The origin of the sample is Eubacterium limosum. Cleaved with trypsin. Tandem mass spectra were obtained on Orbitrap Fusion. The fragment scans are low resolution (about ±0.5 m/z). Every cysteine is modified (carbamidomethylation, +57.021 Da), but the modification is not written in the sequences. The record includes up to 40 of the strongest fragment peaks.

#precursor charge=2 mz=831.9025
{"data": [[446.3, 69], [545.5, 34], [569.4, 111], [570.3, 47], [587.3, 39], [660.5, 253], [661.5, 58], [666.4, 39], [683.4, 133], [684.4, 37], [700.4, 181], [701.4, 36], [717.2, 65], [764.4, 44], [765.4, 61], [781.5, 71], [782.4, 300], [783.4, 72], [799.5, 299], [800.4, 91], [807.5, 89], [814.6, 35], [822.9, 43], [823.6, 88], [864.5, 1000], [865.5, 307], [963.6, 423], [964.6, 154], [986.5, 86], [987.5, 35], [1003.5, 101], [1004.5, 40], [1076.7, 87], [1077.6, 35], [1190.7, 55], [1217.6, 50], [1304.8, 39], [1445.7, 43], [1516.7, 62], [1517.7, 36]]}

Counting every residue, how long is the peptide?
It contains 15 residues.

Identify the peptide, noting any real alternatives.
DDQNNLVGFDVDLAK, secure

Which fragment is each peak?
446.3 [y4], 545.5 [y5], 587.3 [b5], 660.5 [y6], 661.5 [y6 M+1], 683.4 [b6-NH3], 684.4 [b6-NH3 M+1], 700.4 [b6], 701.4 [b6 M+1], 717.2 [y13^2+], 765.4 [y14-H2O^2+], 781.5 [b7-H2O], 782.4 [b7-NH3], 783.4 [b7-NH3 M+1], 799.5 [b7], 800.4 [b7 M+1], 807.5 [y7], 864.5 [y8], 865.5 [y8 M+1], 963.6 [y9], 964.6 [y9 M+1], 986.5 [b9-NH3], 987.5 [b9-NH3 M+1], 1003.5 [b9], 1004.5 [b9 M+1], 1076.7 [y10], 1077.6 [y10 M+1], 1190.7 [y11], 1217.6 [b11], 1304.8 [y12], 1445.7 [b13], 1516.7 [b14], 1517.7 [b14 M+1]

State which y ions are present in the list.
y4, y5, y6, y7, y8, y9, y10, y11, y12 and y13.

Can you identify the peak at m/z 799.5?
m/z 799.5, ion b7, the first 7 residues (DDQNNLV), charge 1+.

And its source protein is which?
Amino acid ABC transporter substrate-binding protein (B2M23_15630, A0AAC9W486), residues 58 to 72; number of other genes with the same peptide: 2.

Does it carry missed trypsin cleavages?
Zero missed sites.